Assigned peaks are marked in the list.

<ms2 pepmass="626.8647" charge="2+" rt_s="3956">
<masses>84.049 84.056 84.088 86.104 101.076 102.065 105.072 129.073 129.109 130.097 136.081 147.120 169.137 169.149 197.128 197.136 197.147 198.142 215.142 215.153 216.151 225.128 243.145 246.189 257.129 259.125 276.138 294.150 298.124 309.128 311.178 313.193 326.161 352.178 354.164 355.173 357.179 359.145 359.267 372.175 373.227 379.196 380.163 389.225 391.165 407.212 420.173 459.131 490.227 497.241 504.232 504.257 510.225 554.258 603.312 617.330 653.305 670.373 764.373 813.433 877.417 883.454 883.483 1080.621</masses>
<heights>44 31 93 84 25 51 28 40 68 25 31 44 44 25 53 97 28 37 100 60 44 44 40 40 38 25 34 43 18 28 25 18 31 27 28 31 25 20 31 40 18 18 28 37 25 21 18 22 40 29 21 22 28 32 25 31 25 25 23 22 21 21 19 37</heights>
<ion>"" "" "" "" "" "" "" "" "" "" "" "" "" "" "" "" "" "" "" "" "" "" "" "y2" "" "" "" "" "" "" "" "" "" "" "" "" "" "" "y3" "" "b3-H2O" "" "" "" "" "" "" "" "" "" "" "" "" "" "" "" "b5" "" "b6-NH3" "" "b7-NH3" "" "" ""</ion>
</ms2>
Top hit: KYVDFQLIVK 90%
Chemical formula: C61H97N13O15
Monoisotopic mass: 1251.7227 Da
Error: -6.3 ppm
Observed mass: 1251.715 Da

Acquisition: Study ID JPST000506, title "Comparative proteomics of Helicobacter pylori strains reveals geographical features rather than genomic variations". Sample details: organism: Helicobacter pylori. Proteins were cut into peptides with trypsin.